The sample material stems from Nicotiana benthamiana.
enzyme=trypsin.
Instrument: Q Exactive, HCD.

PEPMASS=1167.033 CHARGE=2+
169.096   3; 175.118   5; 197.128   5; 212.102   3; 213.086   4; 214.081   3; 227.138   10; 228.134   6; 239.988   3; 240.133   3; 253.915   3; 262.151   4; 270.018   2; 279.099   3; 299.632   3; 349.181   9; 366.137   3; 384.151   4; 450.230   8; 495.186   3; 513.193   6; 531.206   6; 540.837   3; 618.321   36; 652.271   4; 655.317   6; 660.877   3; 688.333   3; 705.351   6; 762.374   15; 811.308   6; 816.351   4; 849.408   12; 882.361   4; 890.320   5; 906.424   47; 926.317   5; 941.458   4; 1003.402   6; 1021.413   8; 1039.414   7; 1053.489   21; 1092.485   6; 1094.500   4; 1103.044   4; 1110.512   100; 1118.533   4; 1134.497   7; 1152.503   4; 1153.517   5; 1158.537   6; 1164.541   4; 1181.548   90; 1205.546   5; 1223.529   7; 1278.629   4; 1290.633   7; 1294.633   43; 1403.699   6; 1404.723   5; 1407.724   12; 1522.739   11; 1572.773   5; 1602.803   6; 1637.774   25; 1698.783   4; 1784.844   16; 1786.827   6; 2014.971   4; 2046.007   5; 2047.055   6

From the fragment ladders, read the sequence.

The precursor at m/z 1167.033, charge 2+, has a neutral mass of 2332.051 Da.

y ladder (C-terminus first), start = water + proton (19.018):
y1 175.118: +156.100 = R
y2 262.151: +87.033 = S
y3 349.181: +87.030 = S
y4 450.230: +101.049 = T
y6 618.321: +168.091 = a gap, perhaps A + P
y7 705.351: +87.030 = S
y8 762.374: +57.023 = G
y9 849.408: +87.034 = S
y10 906.424: +57.016 = G
y11 1053.489: +147.065 = F
y12 1110.512: +57.023 = G
y13 1181.548: +71.036 = A
y14 1294.633: +113.085 = L/I
y15 1407.724: +113.091 = L/I
y16 1522.739: +115.015 = D
y17 1637.774: +115.035 = D
y18 1784.844: +147.070 = F
The last y ion falls 548.21 short of MH+, which corresponds to unidentified residues

b ladder, starting at 1.007 for a proton, read from the N-terminus:
b? 811.308: +810.301 = unidentified residues
b? 1039.414: +228.106 = a gap, perhaps D + L/I, or E + V, or M + P
b? 1152.503: +113.089 = L/I
b? 1223.529: +71.026 = A

What the steps support is {548.21}FDDLLAGFGSGS{168.091}TSSR; they leave the rest open. L = Leu or Ile.

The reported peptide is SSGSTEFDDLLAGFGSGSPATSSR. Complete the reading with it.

SSGSTE weighs 548.208, for the gap of 548.21.
PA weighs 168.090, for the gap of 168.091.
Peptide mass: 2332.046 Da (calculated).

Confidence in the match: near certain
Fragment ions:
- 175.118: y1
- 262.151: y2
- 349.181: y3
- 450.230: y4
- 618.321: y6
- 705.351: y7
- 762.374: y8
- 849.408: y9
- 906.424: y10
- 1053.489: y11
- 1110.512: y12
- 1181.548: y13
- 1294.633: y14
- 1407.724: y15
- 1522.739: y16
- 1637.774: y17
- 1784.844: y18
- 811.308: b8
- 1039.414: b10
- 1152.503: b11
- 1223.529: b12
- 688.333: y7-NH3
- 1164.541: y13-NH3
- 214.081: b3-H2O
- 531.206: b6-H2O
- 1021.413: b10-H2O
- 1134.497: b11-H2O
- 1205.546: b12-H2O
- 169.096: PA internal